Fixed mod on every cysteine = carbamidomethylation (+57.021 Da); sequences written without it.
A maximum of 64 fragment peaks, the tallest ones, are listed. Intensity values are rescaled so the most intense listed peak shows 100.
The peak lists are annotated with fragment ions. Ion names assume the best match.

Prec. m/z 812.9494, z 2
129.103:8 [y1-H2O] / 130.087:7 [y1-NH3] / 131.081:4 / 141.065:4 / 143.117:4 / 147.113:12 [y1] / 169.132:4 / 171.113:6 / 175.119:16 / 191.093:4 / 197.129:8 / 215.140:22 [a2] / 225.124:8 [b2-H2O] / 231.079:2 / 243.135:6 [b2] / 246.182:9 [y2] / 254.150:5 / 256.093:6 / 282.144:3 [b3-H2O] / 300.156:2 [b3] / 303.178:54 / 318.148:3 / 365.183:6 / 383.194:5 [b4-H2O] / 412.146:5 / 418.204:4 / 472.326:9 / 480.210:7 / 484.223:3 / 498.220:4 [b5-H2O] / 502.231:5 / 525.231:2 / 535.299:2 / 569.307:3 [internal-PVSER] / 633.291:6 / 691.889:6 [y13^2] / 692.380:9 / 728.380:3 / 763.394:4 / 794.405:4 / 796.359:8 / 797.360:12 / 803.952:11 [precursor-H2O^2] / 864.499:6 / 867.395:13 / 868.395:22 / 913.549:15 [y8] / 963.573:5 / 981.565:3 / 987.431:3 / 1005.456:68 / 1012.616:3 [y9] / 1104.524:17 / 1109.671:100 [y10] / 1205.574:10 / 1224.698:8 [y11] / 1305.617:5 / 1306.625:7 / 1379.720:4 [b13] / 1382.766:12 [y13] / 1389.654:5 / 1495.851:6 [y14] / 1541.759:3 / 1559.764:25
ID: ELGTDPVSERPVVVK
Probability: 0.99
Other contenders: none
Formula: C71H121N19O24 | Mass error: +0.7 ppm | Explained intensity: 39% | Bonds covered: 9 of 14 | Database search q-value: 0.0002 | Source protein: DNA topoisomerase 1 (topA, A0ABY3Z1Z7) | Protein positions: 830-844 | Measured neutral mass: 1623.884 Da

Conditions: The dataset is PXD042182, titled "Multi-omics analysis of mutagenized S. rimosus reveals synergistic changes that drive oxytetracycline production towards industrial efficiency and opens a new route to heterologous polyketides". Material from Streptomyces rimosus subsp. rimosus was analysed. Sample details: material: cells. Cleaved with trypsin. Mass spectrometer: Q Exactive HF. These are deconvoluted peaks, so an ion of higher charge, the precursor included, can appear at its 1+ m/z.